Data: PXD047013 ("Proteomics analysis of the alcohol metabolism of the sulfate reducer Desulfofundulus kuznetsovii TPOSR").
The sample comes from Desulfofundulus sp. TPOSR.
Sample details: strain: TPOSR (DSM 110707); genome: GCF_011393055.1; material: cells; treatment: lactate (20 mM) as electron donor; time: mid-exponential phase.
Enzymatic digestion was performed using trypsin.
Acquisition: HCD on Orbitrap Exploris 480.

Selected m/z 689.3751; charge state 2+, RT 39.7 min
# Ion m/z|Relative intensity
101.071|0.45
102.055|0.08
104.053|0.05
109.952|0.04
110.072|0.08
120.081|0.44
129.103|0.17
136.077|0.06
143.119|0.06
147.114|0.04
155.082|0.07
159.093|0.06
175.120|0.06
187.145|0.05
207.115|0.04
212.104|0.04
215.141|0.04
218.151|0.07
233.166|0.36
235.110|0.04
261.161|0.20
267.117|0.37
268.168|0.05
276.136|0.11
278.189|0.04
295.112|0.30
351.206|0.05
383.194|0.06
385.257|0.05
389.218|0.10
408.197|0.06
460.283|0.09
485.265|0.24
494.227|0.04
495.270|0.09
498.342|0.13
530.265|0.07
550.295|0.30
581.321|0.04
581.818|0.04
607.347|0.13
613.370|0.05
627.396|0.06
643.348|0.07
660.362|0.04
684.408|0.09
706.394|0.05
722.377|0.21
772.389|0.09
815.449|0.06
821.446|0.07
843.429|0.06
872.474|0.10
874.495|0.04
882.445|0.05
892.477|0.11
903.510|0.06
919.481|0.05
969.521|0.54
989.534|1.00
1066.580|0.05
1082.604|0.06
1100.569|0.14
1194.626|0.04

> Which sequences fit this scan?
LFQPAVDFLEAK (prob. 0.99)

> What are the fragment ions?
989.534: y9 | 101.071: imm Q | 120.081: imm F | 233.166: a2 | 550.295: y10-H2O++ | 722.377: y6 | 261.161: b2 | 129.103: y1-H2O | 1100.569: y10-NH3 | 607.347: y5 | 892.477: y8 | 276.136: int. FQ | 389.218: b3 | 495.270: y9++ | 460.283: y4 | 102.055: imm E | 530.265: int. PAVDF | 218.151: y2 | 821.446: y7 | 643.348: int. PAVDFL | 383.194: int. PAVD | 268.168: int. PAV | 147.114: y1

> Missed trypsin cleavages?
No, none.